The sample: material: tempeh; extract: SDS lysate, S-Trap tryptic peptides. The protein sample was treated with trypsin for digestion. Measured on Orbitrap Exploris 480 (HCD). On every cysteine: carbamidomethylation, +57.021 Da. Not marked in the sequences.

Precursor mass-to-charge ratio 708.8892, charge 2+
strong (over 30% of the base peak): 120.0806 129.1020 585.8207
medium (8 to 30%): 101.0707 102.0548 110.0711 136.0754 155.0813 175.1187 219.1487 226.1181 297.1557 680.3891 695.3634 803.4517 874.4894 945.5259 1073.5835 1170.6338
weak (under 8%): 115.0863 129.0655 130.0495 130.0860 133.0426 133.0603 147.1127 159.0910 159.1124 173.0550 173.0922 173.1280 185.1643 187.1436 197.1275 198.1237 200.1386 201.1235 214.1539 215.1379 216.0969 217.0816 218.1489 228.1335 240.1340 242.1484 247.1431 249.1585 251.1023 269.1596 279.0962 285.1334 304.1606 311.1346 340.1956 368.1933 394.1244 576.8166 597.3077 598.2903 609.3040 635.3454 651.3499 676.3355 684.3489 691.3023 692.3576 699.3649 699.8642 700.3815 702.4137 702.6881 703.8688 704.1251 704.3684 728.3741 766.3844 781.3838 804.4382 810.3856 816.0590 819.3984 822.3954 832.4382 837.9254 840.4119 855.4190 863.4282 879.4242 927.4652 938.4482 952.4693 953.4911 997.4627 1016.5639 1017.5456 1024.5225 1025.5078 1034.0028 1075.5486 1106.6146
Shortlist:
1. FVPGAAATEIELAK | 99%
PTMs: none
Precursor mass error: -1.5 ppm
Cleavages seen: 8 of 13
Labelled peaks: 101.0707 (int. GA-CO); 102.0548 (Imm-E); 120.0806 (Imm-F); 129.0655 (int. GA); 129.1020 (y1-H2O); 130.0860 (y1-NH3); 147.1127 (y1); 155.0813 (int. PG); 173.0922 (int. AT); 197.1275 (int. VP); 200.1386 (y2-H2O); 201.1235 (y2-NH3); 218.1489 (y2); 219.1487 (a2); 226.1181 (int. PGA); 247.1431 (b2); 297.1557 (int. PGAA); 368.1933 (int. PGAAA); 576.8166 (y12-H2O++); 585.8207 (y12++); 700.3815 (p-NH3++); 803.4517 (y7); 874.4894 (y8); 945.5259 (y9); 1016.5639 (y10); 1073.5835 (y11); 1170.6338 (y12)